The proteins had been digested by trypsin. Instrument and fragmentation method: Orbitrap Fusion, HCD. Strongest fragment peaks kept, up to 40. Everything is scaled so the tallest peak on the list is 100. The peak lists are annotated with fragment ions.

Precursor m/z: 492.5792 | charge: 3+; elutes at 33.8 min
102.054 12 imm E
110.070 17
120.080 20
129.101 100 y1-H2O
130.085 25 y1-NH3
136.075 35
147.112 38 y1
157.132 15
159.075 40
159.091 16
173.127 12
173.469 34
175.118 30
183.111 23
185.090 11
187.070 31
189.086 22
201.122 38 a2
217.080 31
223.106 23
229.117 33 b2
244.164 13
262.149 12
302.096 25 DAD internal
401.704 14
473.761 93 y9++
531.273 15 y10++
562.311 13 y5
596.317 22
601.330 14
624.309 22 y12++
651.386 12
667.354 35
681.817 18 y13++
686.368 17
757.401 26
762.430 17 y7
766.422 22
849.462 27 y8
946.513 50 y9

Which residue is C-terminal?
Lysine (K).

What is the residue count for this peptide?
The peptide is 14 residues long.

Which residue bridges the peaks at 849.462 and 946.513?
The step is 97.051; proline (P) has residue mass 97.053 and matches it.

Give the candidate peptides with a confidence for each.
LDADDPSSIKESAK
P(correct): 0.99
Lower-ranked matches: none found

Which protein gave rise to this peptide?
C-factor-like protein (ROHU_034259, A0A498LEY8), residues 67 to 80 (other genes whose proteins hold it: 1).